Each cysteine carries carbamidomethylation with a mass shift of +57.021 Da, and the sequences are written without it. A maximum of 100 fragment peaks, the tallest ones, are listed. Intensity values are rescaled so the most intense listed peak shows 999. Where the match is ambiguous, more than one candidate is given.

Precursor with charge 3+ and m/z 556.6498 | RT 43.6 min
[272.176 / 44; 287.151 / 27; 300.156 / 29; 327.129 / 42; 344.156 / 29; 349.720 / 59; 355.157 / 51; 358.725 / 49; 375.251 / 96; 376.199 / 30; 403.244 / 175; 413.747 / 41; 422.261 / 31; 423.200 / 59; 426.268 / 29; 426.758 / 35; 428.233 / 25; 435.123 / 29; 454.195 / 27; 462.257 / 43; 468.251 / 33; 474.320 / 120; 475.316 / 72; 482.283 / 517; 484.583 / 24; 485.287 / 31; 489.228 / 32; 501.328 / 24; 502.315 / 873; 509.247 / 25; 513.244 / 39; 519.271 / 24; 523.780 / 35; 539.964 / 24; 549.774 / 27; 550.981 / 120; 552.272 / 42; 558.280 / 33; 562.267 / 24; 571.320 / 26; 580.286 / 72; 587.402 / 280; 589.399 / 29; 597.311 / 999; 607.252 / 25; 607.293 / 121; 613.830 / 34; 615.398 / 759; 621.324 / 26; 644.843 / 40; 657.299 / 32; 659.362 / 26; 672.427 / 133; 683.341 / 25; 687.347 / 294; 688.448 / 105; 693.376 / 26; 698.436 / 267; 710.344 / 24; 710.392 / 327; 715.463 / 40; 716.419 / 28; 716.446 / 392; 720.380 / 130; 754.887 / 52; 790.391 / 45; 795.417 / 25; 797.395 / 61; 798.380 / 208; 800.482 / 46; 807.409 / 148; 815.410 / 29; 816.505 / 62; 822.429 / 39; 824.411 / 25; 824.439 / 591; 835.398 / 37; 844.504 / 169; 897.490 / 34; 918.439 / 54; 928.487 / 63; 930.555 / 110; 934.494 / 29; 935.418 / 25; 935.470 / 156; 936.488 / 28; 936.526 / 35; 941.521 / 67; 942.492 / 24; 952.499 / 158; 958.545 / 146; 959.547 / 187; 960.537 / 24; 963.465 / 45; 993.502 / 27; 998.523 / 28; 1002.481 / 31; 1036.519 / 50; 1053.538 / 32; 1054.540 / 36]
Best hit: RFVLVTQNIDGLHR
Chance of being right: 80%
Could also be: RFVVLTQNIDGLHR, 20%
Fragment matches under the best match:
ion	m/z
b2-NH3	287.151
int(TQN)	344.156
b6-H2O^2+	349.720
b6^2+	358.725
a3	375.251
b3	403.244
b7-H2O^2+	413.747
int(DGLH)	423.200
y4	482.283
y5-NH3	580.286
a5	587.402
y5	597.311
b11-NH3^2+	613.830
b5	615.398
a6	688.448
y6-NH3	693.376
b6-H2O	698.436
y6	710.392
b6	716.446
y7-NH3	807.409
a7	816.505
y7	824.439
b7	844.504
a8	930.555
y8-H2O	934.494
y8-NH3	935.470
b8-NH3	941.521
y8	952.499
b8	958.545
y9-NH3	1036.519
y9	1053.538
y9 M+1	1054.540

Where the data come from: This sample is of Adineta vaga origin. The sample: material: whole animal soluble protein extract. enzyme=trypsin. Data were collected on timsTOF Pro.